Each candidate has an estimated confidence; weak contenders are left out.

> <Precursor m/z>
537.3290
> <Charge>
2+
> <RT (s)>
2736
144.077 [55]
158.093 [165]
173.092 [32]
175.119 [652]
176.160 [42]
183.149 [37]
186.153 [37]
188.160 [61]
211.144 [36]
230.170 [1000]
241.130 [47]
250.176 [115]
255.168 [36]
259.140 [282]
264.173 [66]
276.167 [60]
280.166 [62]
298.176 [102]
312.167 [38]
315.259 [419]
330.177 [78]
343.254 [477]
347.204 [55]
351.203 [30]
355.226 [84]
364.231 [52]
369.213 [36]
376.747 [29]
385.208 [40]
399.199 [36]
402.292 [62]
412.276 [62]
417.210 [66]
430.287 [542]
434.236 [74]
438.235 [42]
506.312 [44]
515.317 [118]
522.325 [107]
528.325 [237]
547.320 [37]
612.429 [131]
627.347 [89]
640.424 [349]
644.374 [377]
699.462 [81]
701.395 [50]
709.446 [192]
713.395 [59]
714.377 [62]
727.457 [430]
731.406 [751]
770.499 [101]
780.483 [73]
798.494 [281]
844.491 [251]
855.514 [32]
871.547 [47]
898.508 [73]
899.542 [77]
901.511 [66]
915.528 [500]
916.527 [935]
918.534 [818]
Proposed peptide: [TMT6plex]-ISPLSATR
Certainty: near certain
Modifications: a TMT 6/10/11-plex tag on the N-terminus
Chemical formula: C44[13C]4H85N12[15N]O14
Theoretical neutral mass: 1072.6443 Da
Mass error: -0.8 ppm
Bonds covered: 7 of 7
Protein: Tripeptidyl-peptidase 2 (TppII, Q9V6K1)
Fragment assignments:
- y1-17, 158.093
- AT internal, 173.092
- y1, 175.119
- PL-28 internal, 183.149
- PL internal, 211.144
- tag ion, 230.170
- y2-17, 259.140
- y2, 276.167
- SPL-18 internal, 280.166
- SPL internal, 298.176
- a1, 315.259
- y3-17, 330.177
- b1, 343.254
- y3, 347.204
- PLSA internal, 369.213
- SPLS internal, 385.208
- a2, 402.292
- b2-18, 412.276
- y4-17, 417.210
- b2, 430.287
- y4, 434.236
- precursor-18(2+), 528.325
- y5, 547.320
- a4, 612.429
- y6-17, 627.347
- b4, 640.424
- y6, 644.374
- a5, 699.462
- b5-18, 709.446
- y7-18, 713.395
- y7-17, 714.377
- b5, 727.457
- y7, 731.406
- a6, 770.499
- b6-18, 780.483
- b6, 798.494
- a7, 871.547
- b7, 899.542

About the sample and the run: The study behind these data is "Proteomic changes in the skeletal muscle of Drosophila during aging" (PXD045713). The specimen is from Drosophila melanogaster. The sample: run type: fraction series; strain: w1118; material: thorax (skeletal muscle), male; mixed conditions: age 1 week and 8 weeks; fraction: 1. The sample was digested using trypsin. Fragment spectra were generated by HCD and measured on Orbitrap Fusion.